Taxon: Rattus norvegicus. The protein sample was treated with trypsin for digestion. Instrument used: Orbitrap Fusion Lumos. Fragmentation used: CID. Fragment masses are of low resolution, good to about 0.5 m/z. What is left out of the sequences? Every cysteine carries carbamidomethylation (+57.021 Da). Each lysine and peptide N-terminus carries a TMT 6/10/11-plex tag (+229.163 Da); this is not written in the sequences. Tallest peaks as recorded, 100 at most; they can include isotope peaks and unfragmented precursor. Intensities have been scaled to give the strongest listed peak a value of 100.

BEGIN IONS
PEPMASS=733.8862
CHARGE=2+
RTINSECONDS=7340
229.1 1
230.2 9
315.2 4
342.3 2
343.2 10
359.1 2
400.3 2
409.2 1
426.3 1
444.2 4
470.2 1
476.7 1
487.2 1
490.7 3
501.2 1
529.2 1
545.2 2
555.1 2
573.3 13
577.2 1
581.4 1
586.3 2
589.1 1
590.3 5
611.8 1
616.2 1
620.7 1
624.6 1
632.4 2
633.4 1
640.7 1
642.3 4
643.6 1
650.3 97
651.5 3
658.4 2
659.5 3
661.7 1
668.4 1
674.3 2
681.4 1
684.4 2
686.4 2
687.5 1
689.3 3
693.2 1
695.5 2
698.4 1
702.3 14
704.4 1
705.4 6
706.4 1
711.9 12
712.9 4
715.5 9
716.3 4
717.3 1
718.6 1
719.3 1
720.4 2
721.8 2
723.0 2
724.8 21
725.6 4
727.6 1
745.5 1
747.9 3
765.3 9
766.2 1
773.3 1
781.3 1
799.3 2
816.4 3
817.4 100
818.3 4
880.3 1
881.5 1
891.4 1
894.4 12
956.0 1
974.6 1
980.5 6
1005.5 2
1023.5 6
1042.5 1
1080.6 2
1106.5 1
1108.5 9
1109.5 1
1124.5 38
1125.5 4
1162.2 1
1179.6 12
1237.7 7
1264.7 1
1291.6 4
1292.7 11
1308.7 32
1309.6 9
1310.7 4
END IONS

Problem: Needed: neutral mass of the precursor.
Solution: 1465.758 Da, where the mass equals 2 times (m/z − 1.00728).

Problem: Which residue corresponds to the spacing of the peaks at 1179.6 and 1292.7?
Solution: That is a gap of 113.1, so it matches leucine or isoleucine (L/I) (residue mass 113.1).

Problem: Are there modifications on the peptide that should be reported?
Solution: No.

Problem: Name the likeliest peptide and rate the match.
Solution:
1) ITEEDYQALR | near certain

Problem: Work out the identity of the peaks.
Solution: a1 = 315.2 | y3-NH3 = 342.3 | b1 = 343.2 | b2 = 444.2 | b3 = 573.3 | y5 = 650.3 | y5 13C = 651.5 | b4 = 702.3 | precursor-H2O++ = 724.8 | y6 = 765.3 | y6 13C = 766.2 | b5-H2O = 799.3 | b5 = 817.4 | b5 13C = 818.3 | y7 = 894.4 | b6 = 980.5 | y8 = 1023.5 | a7 = 1080.6 | b7 = 1108.5 | b7 13C = 1109.5 | y9 = 1124.5 | y9 13C = 1125.5 | b8 = 1179.6 | b9 = 1292.7

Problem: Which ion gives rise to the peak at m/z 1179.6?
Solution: The peak at m/z 1179.6 is assigned to b8, which represents the first 8 residues (ITEEDYQA), charge 1+.

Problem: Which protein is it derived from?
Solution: Clathrin heavy chain 1 (Cltc, P11442), residues 1472 to 1481.